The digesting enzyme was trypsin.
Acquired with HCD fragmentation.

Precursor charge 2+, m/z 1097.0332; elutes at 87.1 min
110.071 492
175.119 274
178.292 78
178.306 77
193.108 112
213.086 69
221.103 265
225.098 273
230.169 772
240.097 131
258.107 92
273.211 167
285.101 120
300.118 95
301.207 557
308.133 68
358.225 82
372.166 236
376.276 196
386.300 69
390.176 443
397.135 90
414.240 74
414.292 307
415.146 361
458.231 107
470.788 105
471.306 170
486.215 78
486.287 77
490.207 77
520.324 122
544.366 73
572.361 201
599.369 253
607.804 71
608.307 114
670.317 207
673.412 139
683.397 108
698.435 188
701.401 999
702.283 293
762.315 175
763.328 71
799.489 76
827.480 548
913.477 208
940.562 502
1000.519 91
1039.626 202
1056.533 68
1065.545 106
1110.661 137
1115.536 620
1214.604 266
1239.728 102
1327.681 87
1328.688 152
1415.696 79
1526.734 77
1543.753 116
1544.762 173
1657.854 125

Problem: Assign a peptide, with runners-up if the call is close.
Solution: [+229.1629]-AIGTEPDSDVLSEIM[+15.9949]HSF
Estimated confidence: secure

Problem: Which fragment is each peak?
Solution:
* 701.401 = b_5+
* 230.169 = whole tag
* 1115.536 = b_9+
* 301.207 = b_1+
* 110.071 = imm H
* 390.176 = y_3+
* 415.146 = int(PDSD)
* 414.292 = b_2+
* 1214.604 = b_10+
* 372.166 = y_3-H2O+
* 913.477 = b_7+
* 572.361 = b_4+
* 1544.762 = b_13+ iso1
* 471.306 = b_3+
* 273.211 = a_1+
* 1543.753 = b_13+
* 683.397 = b_5-H2O+
* 300.118 = int(PDS)
* 1000.519 = b_8+
* 1327.681 = b_11+
* 544.366 = a_4+
* 386.300 = a_2+

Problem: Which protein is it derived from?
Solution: Importin-5 (IPO5, O00410, Homo sapiens), residues 756 to 773; it is shared, with other genes numbering 1.

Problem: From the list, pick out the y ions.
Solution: y3.

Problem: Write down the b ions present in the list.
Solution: b1, b2, b3, b4, b5, b7, b8, b9, b10, b11 and b13.